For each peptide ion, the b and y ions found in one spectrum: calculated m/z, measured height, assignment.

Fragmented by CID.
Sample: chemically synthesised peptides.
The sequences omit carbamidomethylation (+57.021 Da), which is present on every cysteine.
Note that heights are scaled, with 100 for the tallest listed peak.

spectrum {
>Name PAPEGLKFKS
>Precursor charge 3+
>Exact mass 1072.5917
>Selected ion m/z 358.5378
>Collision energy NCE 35
# mass/charge height annotation
169.0972 9 b_2
255.1577 1 y_4++
340.2105 19 y_6++
347.2001 5 b_7++
381.2133 2 y_3
395.1925 5 b_4
404.7318 2 y_7++
452.2140 3 b_5
453.2582 100 y_8++
484.7818 3 b_9++
488.7767 23 y_9++
509.3082 4 y_4
565.2980 1 b_6
679.4138 4 y_6
}

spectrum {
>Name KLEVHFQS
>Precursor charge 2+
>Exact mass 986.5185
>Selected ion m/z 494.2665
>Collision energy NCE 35
# mass/charge height annotation
234.1084 5 y_2
242.1863 3 b_2
259.6215 2 y_4++
371.2289 6 b_3
377.7159 8 b_6++
381.1768 9 y_3
430.2191 2 y_7++
441.7452 100 b_7++
470.2973 9 b_4
518.2358 14 y_4
607.3562 32 b_5
617.3042 11 y_5
746.3468 16 y_6
754.4246 29 b_6
859.4308 25 y_7
882.4832 1 b_7
}

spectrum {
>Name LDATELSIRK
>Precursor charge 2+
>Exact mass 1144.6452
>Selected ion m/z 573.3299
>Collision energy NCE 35
# mass/charge height annotation
229.1183 16 b_2
300.1554 9 b_3
303.2139 6 y_2
373.2320 4 y_6++
401.2031 6 b_4
416.2980 10 y_3
423.7558 12 y_7++
459.2744 100 y_8++
500.2771 8 b_9++
503.3300 37 y_4
516.7878 33 y_9++
530.2457 12 b_5
616.4141 45 y_5
643.3297 3 b_6
730.3618 35 b_7
745.4567 33 y_6
846.5043 30 y_7
917.5414 40 y_8
999.5469 13 b_9
1032.5684 3 y_9
}

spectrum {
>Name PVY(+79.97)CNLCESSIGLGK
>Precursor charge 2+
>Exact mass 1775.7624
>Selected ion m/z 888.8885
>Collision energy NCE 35
# mass/charge height annotation
317.2183 11 y_3
331.1976 4 y_7++
374.2398 73 y_4
440.1581 46 b_3
487.3239 25 y_5
532.2762 3 y_10++
574.3559 35 y_6
589.2977 3 y_11++
600.1888 21 b_4
661.3879 63 y_7
669.3130 9 y_12++
714.2317 28 b_5
790.4305 60 y_8
790.8279 38 y_13++
827.3157 79 b_6
840.3621 70 y_14++
950.4612 100 y_9
987.3464 15 b_7
1063.5452 37 y_10
1116.3890 42 b_8
1177.5881 41 y_11
1203.4210 14 b_9
1290.4530 8 b_10
1337.6188 50 y_12
1403.5371 10 b_11
1460.5586 5 b_12
1573.6427 17 b_13
1580.6484 45 y_13
1630.6641 5 b_14
1679.7169 2 y_14
}

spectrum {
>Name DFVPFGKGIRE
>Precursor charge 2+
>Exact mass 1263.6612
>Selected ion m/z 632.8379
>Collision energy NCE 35
# mass/charge height annotation
263.1026 17 b_2
362.1711 4 b_3
403.7296 3 y_7++
452.2560 100 y_8++
474.2671 8 y_4
501.7902 19 y_9++
559.3113 3 b_10++
575.3244 21 y_10++
602.3621 3 y_5
659.3835 12 y_6
806.4519 6 y_7
903.5047 72 y_8
1002.5731 2 y_9
}

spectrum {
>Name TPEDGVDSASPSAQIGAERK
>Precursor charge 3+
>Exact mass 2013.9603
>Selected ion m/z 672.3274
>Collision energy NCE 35
# mass/charge height annotation
199.1077 5 b_2
303.2139 8 y_2
328.1503 7 b_3
337.2032 7 y_6++
401.2325 3 y_7++
432.2565 7 y_3
443.1772 12 b_4
500.1987 4 b_5
503.2936 5 y_4
560.3151 46 y_5
599.2672 20 b_6
651.3441 59 y_13++
708.8575 100 y_14++
714.2941 12 b_7
758.3917 19 y_15++
786.9025 74 y_16++
801.4577 14 y_7
844.4159 80 y_17++
872.4948 9 y_8
908.9372 72 y_18++
934.9347 5 b_19++
957.4636 8 y_19++
959.3953 16 b_10
1056.4480 12 b_11
1143.6117 4 y_11
1214.5172 3 b_13
1342.5757 4 b_14
}

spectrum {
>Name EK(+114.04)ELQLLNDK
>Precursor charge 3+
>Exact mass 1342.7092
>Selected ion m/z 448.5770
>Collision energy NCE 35
# mass/charge height annotation
147.1128 2 y_1
245.1370 6 y_4++
262.1397 3 y_2
301.6790 28 y_5++
307.6609 6 b_4++
365.7083 10 y_6++
371.6901 28 b_5++
372.1878 12 b_2
376.1827 34 y_3
422.2504 7 y_7++
428.2322 33 b_6++
484.7742 11 b_7++
486.7717 2 y_8++
489.2667 72 y_4
501.2303 2 b_3
541.7957 2 b_8++
599.3091 2 b_9++
602.3508 100 y_5
607.8406 2 y_9++
614.3144 8 b_4
730.4094 5 y_6
742.3730 8 b_5
855.4570 3 b_6
}

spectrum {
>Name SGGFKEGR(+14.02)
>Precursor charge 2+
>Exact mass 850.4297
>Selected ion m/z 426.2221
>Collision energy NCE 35
# mass/charge height annotation
145.0608 6 b_2
189.1346 9 y_1
202.0822 17 b_3
246.1561 73 y_2
252.1505 10 y_4++
303.6477 8 b_6++
325.6847 29 y_5++
332.1585 3 b_7++
349.1506 15 b_4
354.1954 100 y_6++
375.1987 85 y_3
382.7061 70 y_7++
477.2456 8 b_5
503.2936 88 y_4
606.2882 34 b_6
650.3621 17 y_5
663.3097 5 b_7
707.3835 9 y_6
}